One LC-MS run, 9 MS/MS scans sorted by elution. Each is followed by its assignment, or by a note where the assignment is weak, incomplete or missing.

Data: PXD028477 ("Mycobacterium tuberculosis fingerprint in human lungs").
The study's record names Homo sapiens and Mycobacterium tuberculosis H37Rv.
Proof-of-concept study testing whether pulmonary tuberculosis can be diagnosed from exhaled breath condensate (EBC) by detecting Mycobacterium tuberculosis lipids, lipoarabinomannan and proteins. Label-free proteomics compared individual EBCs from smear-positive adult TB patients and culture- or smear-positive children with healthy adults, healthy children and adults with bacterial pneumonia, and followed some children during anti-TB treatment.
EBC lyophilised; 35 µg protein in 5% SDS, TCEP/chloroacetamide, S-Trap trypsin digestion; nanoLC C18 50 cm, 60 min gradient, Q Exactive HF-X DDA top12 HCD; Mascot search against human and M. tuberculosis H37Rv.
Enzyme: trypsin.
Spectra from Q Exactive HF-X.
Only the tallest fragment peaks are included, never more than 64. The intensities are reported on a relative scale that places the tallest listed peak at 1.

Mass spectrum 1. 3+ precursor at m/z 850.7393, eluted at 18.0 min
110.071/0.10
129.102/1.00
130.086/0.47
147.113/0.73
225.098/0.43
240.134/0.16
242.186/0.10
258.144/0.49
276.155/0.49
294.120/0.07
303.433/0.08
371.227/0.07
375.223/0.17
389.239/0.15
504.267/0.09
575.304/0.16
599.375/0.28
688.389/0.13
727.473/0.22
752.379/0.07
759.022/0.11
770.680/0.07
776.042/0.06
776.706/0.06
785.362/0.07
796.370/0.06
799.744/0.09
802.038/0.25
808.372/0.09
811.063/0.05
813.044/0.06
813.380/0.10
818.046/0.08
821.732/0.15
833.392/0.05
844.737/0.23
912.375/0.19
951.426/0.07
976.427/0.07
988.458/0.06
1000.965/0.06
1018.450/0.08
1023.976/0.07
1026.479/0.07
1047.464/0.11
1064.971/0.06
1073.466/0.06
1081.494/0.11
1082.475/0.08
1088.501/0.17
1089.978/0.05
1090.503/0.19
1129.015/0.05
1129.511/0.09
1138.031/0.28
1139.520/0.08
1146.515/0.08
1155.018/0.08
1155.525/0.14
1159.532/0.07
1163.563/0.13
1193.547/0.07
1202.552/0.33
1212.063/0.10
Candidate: KESEAVEWQ(deam)QKAQM(ox)VQEDLEK (confidence 60%); KESEAVEWQQ(deam)KAQM(ox)VQEDLEK (confidence 5%); KESEAVEWQQKAQ(deam)M(ox)VQEDLEK (confidence 5%)
The peaks do not settle the modification site.
Annotated peaks (top candidate):
129.102  y1-H2O
130.086  y1-NH3
147.113  y1
240.134  b2-H2O
258.144  b2
276.155  y2
371.227  y3-H2O
389.239  y3
504.267  y4
844.737  parent-H2O 3+
1023.976  b17 2+
1081.494  b18 2+
1129.015  b19-H2O 2+
1129.511  b19-NH3 2+
1138.031  b19 2+
1193.547  b20-H2O 2+
1202.552  b20 2+

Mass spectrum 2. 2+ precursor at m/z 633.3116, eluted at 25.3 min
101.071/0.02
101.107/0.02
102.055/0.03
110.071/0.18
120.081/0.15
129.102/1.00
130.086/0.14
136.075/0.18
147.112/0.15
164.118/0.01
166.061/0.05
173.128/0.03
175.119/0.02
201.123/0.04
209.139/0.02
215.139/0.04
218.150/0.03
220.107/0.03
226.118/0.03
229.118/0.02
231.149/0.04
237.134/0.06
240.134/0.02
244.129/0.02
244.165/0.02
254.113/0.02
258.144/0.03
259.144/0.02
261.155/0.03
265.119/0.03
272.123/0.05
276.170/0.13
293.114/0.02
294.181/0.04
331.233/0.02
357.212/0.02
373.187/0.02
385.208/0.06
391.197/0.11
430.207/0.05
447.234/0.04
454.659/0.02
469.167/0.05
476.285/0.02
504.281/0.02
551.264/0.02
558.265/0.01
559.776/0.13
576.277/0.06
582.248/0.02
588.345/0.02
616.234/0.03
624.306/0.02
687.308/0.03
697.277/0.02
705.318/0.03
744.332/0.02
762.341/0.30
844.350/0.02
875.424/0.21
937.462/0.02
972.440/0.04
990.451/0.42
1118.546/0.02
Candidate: FKDLGEEH(ox)FK (confidence 90%)
Modifications: oxidation on H8; Formula: C58H84N14O18; Backbone bonds with an ion: 9 of 9; Order not shown by the fragments: none
Annotated peaks:
101.107  imm(K)
102.055  imm(E)
110.071  imm(H)
120.081  imm(F)
129.102  y1-H2O
130.086  y1-NH3
147.112  y1
201.123  int(DL-CO)
229.118  int(DL)
244.129  int(KD)
259.144  b2-NH3
276.170  b2
294.181  y2
357.212  int(KDL)
373.187  b3-H2O
391.197  b3
430.207  y3-NH3
447.234  y3
469.167  int(GEEH(ox))
476.285  a4
504.281  b4
558.265  y4-H2O
559.776  y9 2+
576.277  y4
624.306  parent-H2O 2+
687.308  y5-H2O
705.318  y5
744.332  y6-H2O
762.341  y6
875.424  y7
972.440  b8
990.451  y8
1118.546  y9

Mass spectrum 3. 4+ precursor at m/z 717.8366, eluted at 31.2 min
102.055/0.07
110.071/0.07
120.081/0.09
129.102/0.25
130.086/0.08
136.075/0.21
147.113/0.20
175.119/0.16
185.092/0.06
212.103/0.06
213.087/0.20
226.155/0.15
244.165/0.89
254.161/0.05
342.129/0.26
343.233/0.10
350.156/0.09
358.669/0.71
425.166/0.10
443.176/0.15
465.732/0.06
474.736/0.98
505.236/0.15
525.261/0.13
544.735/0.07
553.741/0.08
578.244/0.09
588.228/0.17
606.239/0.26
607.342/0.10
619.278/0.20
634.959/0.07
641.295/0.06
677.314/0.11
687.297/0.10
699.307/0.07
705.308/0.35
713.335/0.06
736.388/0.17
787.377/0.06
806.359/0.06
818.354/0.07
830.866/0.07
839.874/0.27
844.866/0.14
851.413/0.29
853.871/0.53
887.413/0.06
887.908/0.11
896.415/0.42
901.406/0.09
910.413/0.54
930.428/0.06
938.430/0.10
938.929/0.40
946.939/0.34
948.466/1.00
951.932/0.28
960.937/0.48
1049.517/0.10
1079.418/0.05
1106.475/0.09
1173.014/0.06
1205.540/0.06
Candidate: NSSLC(cam)ALC(cam)IGSEKGTGKEC(cam)VPNSNER selected as M+1 (confidence 60%)
Annotated peaks:
102.055  imm(E)
175.119  y1
350.156  y6-NH3 2+
358.669  y6 2+
505.236  y4
619.278  y5
699.307  y6-NH3
887.413  y16-H2O 2+
887.908  y16-NH3 2+
896.415  y16 2+
938.430  b18-NH3 2+
938.929  b18-NH3 2+ iso1
946.939  b18 2+

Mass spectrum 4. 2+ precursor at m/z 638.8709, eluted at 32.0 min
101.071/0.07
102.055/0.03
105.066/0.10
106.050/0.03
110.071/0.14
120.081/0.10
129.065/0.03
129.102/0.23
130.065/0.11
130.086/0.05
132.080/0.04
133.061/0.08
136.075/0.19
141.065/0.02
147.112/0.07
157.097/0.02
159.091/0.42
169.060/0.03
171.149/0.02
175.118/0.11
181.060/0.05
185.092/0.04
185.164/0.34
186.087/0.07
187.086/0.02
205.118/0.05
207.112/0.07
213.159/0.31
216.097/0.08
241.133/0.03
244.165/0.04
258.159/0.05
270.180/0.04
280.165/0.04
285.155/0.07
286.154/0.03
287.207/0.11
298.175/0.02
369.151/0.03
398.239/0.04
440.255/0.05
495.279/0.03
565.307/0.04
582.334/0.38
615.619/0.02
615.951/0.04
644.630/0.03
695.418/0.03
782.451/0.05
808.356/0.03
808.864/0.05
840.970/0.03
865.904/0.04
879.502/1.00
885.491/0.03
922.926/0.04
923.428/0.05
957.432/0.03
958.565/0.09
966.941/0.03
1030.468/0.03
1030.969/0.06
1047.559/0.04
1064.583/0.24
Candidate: IVGQPSIPGGPVR (confidence 99%)
Modifications: none; Formula: C57H97N17O16; Backbone bonds with an ion: 5 of 12; Order not shown by the fragments: I1-V2, S6-V12
Annotated peaks:
101.071  imm(Q)
129.102  int(VG-CO)
157.097  int(VG)
175.118  y1
185.092  int(PS)
185.164  a2
186.087  int(GQ)
213.159  b2
270.180  b3
280.165  int(PSI-H2O)
285.155  int(VGQ)
298.175  int(PSI)
398.239  b4
440.255  y9 2+
495.279  y10-H2O 2+
782.451  y8
879.502  y9
1047.559  y11-NH3
1064.583  y11

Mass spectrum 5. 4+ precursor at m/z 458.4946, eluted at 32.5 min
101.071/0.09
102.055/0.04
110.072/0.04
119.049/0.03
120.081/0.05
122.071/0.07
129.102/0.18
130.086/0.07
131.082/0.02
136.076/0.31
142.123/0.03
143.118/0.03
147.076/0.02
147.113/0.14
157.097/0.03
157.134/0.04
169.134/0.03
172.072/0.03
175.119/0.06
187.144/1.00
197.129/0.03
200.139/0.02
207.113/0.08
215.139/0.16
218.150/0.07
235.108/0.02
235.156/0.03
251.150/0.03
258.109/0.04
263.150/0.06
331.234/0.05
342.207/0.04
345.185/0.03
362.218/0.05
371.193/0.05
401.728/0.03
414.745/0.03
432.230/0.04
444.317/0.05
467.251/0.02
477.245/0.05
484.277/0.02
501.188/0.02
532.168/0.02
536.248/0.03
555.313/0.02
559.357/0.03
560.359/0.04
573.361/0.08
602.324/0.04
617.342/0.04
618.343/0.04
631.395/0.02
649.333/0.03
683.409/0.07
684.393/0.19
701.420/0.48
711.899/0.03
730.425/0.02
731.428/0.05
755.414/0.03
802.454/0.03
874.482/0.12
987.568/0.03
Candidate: YASSANLHLPKLSISET (confidence 80%)
Annotated peaks:
102.055  y1-H2O
110.072  imm(H)
136.076  imm(Y)
207.113  a2
235.108  b2
536.248  y5
649.333  y6
711.899  y13 2+
755.414  y14 2+
874.482  y8
987.568  y9

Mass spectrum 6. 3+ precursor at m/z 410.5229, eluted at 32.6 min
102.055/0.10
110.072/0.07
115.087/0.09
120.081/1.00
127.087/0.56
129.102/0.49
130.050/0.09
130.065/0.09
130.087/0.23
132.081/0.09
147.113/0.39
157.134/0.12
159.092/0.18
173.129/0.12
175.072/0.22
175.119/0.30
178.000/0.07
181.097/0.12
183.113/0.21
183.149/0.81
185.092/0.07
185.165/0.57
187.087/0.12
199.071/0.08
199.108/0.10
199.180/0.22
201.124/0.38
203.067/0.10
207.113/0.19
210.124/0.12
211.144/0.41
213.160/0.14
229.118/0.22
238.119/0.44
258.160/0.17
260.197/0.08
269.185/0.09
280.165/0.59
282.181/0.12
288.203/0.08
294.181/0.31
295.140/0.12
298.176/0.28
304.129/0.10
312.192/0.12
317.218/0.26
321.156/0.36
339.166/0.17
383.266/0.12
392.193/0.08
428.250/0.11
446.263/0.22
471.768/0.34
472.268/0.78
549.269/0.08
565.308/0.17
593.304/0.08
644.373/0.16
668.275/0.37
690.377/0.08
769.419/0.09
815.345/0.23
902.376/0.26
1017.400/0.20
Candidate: VLDSFC(cys)EGLK (confidence 90%)
Modifications: cysteinylation on C6; Formula: C52H84N12O18S2; Backbone bonds with an ion: 8 of 9; Order not shown by the fragments: V1-L2
Annotated peaks:
102.055  imm(E)
120.081  imm(F)
129.102  y1-H2O
130.087  y1-NH3
147.113  y1
185.165  a2
213.160  b2
260.197  y2
317.218  y3
428.250  y4-H2O
446.263  y4
668.275  y5
815.345  y6
902.376  y7
1017.400  y8

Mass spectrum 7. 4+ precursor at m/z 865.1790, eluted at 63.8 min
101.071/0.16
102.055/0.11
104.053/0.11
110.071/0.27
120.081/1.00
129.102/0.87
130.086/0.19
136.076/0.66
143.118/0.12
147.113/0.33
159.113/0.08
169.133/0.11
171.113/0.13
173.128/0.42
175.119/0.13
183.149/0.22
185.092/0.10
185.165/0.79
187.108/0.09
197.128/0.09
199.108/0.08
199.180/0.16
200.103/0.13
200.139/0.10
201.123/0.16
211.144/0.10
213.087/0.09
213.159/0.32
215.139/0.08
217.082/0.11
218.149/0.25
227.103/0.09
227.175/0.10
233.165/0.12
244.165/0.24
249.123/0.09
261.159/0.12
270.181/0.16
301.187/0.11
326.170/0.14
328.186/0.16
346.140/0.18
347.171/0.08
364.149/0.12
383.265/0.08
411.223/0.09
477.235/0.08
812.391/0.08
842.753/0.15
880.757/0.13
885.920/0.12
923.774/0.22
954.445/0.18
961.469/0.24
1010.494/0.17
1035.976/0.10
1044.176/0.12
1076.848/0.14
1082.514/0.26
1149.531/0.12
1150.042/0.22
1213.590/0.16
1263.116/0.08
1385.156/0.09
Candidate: LVDTFLEDVKNLYHSEAFSINFRDAE(cam)EAK (confidence 20%); LVDTFLEDVKNLYHSEAFSINFRDAEE(cam)AK (confidence 20%); LVDTFLEDVKNLYHSE(cam)AFSINFRDAEEAK (confidence 20%); LVDTFLEDVKNLYHSEAFSINFRD(cam)AEEAK (confidence 10%)
The peaks do not settle the modification site.
Annotated peaks (top candidate):
102.055  imm(E)
110.071  imm(H)
120.081  imm(F)
129.102  y1-H2O
130.086  y1-NH3
136.076  imm(Y)
147.113  y1
185.165  a2
200.139  y2-H2O
201.123  y2-NH3
213.159  b2
217.082  int(DT)
218.149  y2
233.165  int(FL-CO)
249.123  int(TF)
261.159  int(FL)
328.186  b3
346.140  int(DTF-H2O)
364.149  int(DTF)
411.223  b4-H2O
477.235  int(DTFL)
880.757  y22 3+
885.920  y15 2+
923.774  y23 3+
954.445  y16 2+
961.469  y24 3+
1010.494  y25 3+
1035.976  y17 2+
1044.176  y26 3+
1082.514  y27 3+
1149.531  y19 2+
1150.042  y19 2+ iso1
1213.590  y20 2+
1263.116  y21 2+
1385.156  y23 2+

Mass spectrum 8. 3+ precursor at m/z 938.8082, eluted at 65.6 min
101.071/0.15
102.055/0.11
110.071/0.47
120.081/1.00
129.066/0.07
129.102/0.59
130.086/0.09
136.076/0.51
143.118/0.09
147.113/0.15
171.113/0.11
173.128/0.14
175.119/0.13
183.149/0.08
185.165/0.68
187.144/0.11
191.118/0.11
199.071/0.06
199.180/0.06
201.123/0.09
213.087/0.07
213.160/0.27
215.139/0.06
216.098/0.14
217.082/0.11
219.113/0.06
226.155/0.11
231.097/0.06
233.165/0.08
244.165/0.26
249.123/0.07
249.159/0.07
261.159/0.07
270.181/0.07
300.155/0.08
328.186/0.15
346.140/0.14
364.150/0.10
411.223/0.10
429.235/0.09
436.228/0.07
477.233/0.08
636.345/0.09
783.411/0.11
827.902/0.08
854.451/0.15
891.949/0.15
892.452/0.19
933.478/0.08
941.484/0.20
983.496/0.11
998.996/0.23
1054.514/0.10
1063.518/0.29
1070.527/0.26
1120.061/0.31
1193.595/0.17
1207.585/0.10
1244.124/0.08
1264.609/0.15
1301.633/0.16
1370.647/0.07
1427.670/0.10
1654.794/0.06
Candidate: LVDTFLEDVKNLYH(cam)SEAFSINFR (confidence 75%)
Annotated peaks:
102.055  imm(E)
110.071  imm(H)
120.081  imm(F)
136.076  imm(Y)
173.128  int(SI-CO)
175.119  y1
185.165  a2
191.118  int(AF-CO)
199.071  int(DT-H2O)
201.123  int(SI)
213.160  b2
217.082  int(DT)
219.113  int(AF)
233.165  int(FL-CO)
249.123  int(TF)
261.159  int(FL)
328.186  b3
346.140  int(DTF-H2O)
364.150  int(DTF)
411.223  b4-H2O
429.235  b4
436.228  y3
477.233  int(DTFL)
636.345  y5
783.411  y6
827.902  y13 2+
854.451  y7
891.949  y14 2+
892.452  y14 2+ iso1
941.484  y15 2+
983.496  y8
998.996  y16 2+
1054.514  y17-H2O 2+
1063.518  y17 2+
1070.527  y9
1120.061  y18 2+
1193.595  y19 2+
1244.124  y20 2+
1264.609  y10
1301.633  y21 2+
1427.670  y11
1654.794  y13

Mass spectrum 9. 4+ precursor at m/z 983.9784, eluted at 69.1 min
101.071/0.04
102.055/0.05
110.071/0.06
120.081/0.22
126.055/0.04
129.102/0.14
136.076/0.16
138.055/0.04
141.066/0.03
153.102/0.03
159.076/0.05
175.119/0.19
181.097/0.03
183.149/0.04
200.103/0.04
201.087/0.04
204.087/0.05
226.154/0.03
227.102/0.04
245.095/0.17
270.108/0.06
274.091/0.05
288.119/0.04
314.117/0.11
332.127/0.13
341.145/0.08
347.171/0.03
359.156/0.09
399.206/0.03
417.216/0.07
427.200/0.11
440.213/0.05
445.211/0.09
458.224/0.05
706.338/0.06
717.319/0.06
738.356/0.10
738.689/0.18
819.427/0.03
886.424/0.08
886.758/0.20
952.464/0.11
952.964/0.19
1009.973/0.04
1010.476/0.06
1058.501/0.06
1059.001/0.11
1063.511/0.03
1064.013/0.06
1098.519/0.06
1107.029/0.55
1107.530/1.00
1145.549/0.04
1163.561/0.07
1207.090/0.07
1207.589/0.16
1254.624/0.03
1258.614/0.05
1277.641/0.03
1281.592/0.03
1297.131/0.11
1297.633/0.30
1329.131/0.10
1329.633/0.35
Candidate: GTEAVGSTFLEAIPM(ox)SLPPDVEFNRPFLC(cys)ILYDR (confidence 30%)
Annotated peaks:
102.055  imm(E)
120.081  imm(F)
136.076  imm(Y)
141.066  b2-H2O
159.076  b2
175.119  y1
270.108  b3-H2O
288.119  b3
314.117  int(PM(ox)S-H2O)
332.127  int(PM(ox)S)
341.145  b4-H2O
359.156  b4
440.213  b5-H2O
445.211  int(IPM(ox)S)
458.224  b5
738.356  y17 3+
738.689  y17 3+ iso1
886.424  y21 3+
886.758  y21 3+ iso1
952.464  y14 2+
952.964  y14 2+ iso1
1009.973  y15 2+
1010.476  y15 2+ iso1
1058.501  y16 2+
1059.001  y16 2+ iso1
1098.519  y17-NH3 2+
1107.029  y17 2+
1107.530  y17 2+ iso1
1145.549  b12-H2O
1163.561  b12
1207.090  y19 2+
1207.589  y19 2+ iso1
1297.131  y21-CH4SO 2+
1297.633  y21-CH4SO 2+ iso1
1329.131  y21 2+
1329.633  b25-NH3 2+